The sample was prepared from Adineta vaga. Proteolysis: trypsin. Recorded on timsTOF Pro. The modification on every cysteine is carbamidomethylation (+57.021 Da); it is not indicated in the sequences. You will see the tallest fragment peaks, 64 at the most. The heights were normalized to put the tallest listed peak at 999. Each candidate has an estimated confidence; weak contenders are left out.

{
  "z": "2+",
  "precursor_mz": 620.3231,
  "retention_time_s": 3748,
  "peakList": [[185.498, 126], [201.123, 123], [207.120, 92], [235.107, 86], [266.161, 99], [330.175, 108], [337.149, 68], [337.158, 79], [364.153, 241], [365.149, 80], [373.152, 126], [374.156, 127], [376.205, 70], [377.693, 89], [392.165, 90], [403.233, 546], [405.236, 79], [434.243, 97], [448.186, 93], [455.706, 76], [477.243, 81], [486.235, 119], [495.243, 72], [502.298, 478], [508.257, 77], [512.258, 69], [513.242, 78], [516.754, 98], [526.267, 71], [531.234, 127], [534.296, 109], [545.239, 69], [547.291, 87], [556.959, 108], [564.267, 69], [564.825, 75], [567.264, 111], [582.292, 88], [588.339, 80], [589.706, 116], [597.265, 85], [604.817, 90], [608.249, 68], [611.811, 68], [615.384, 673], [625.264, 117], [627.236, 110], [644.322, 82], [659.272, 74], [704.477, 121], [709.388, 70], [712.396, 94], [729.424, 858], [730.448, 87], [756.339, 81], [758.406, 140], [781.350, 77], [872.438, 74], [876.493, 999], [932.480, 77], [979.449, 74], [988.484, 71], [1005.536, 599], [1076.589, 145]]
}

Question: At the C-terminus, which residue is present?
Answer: That is arginine (R).

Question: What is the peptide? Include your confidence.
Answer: YAEFNLVLDR
Confidence: 0.99

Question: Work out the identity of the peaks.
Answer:
235.107 → b2
364.153 → b3
403.233 → y3
502.298 → y4
597.265 → a5
611.811 → prec-NH3²⁺
615.384 → y5
625.264 → b5
712.396 → y6-NH3
729.424 → y6
876.493 → y7
932.480 → b8-H2O
1005.536 → y8
1076.589 → y9

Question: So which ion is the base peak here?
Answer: m/z 876.493 is y7: the last 7 residues (FNLVLDR), charge 1+.

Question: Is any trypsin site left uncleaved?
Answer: No.

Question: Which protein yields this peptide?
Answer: coproporphyrinogen oxidase (EDS130_LOCUS11245, A0A814BJ88, Adineta ricciae), residues 344 to 353 (other genes whose proteins hold it: 5).

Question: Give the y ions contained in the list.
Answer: y3, y4, y5, y6, y7, y8 and y9.